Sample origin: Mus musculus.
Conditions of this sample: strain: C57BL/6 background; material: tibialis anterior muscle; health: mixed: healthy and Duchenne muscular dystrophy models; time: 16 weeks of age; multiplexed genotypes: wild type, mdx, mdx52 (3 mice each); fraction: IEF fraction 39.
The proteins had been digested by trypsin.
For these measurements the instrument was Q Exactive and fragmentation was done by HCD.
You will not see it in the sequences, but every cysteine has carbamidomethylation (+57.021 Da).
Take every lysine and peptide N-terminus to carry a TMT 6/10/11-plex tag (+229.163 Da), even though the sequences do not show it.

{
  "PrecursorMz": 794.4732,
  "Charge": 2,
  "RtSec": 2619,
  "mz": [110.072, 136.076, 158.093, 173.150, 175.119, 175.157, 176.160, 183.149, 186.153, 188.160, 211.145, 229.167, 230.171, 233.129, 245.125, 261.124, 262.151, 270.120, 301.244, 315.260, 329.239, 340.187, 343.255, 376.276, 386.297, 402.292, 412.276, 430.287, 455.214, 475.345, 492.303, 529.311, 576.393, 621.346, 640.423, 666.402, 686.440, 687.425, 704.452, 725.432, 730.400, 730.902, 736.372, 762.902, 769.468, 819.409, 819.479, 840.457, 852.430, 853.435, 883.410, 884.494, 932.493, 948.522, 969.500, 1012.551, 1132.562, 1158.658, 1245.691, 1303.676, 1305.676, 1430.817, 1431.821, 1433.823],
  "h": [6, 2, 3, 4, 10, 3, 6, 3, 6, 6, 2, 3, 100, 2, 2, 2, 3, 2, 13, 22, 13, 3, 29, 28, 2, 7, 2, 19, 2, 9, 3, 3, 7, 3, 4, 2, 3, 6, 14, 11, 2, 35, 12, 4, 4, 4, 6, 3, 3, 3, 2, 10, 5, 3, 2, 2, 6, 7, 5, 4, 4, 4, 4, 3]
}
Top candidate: ISPLEDQTVK
Chance of being right: 99%
Modifications: only the fixed ones
Calculated monoisotopic mass: 1586.9285 Da
Mass error: +2.1 ppm
Bonds covered: 8 of 9
Observed mass: 1586.932 Da
Ion assignments:
230.17	whole tag
315.26	a(1)
340.19	int(PLE)
343.26	b(1)
376.28	y(1)
402.29	a(2)
412.28	b(2)-H2O
430.29	b(2)
455.21	int(PLED)
475.35	y(2)
576.39	y(3)
640.42	b(4)
686.44	y(4)-H2O
687.43	y(4)-NH3
704.45	y(4)
769.47	b(5)
819.48	y(5)
884.49	b(6)
948.52	y(6)
1012.55	b(7)
1158.66	y(8)
1245.69	y(9)